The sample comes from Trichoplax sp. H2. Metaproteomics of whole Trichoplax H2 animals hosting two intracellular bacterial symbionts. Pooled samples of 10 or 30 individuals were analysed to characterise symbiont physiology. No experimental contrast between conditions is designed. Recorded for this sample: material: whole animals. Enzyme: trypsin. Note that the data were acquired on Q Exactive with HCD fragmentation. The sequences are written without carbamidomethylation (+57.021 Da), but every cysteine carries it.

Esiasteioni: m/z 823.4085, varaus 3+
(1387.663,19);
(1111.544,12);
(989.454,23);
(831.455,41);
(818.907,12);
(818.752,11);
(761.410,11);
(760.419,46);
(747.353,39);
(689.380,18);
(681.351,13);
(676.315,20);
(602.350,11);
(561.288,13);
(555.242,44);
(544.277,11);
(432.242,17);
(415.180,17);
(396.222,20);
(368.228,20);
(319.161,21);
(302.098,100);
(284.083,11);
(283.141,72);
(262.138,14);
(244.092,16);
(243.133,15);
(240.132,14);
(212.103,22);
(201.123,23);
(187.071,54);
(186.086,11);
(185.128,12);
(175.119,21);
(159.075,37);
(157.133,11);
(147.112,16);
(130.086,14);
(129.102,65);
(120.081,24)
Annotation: 147.112 -> y1 +K | 262.138 -> y2 +D | 319.161 -> y3 +G | 432.242 -> y4 +I | 561.288 -> y5 +E | 676.315 -> y6 +D | 747.353 -> y7 +A | 989.454 -> y9 +NQ | 1387.663 -> y13 | 187.071 -> b2 +DA | 302.098 -> b3 +D | 415.180 -> b4 +I | 129.102 -> y1-18 | 130.086 -> y1-17 | 284.083 -> b3-18 | 555.242 -> b6-18 | 159.075 -> a2 | 157.133 -> int(AI-28) | 185.128 -> int(AI) | 186.086 -> int(NA) | 212.103 -> int(PN) | 243.133 -> int(EI) | 283.141 -> int(PNA) | 396.222 -> int(IPNA)
Candidate peptides:
1) DADIGTIPNAIGEVLNQADEIGDK | 0.99
PTMs: none
Formula: C104H170N28O41
Mass error: -1.7 ppm
Matched intensity: 70%
Protein match: Dolichyl-diphosphooligosaccharide--protein glycosyltransferase subunit 2 (TRIADDRAFT_64329, B3SAA0)
Residues: 171-194
Measured neutral mass: 2467.204 Da
Residues the ladder does not order: D1-A2, G5-I11, G12-L15, N16-Q17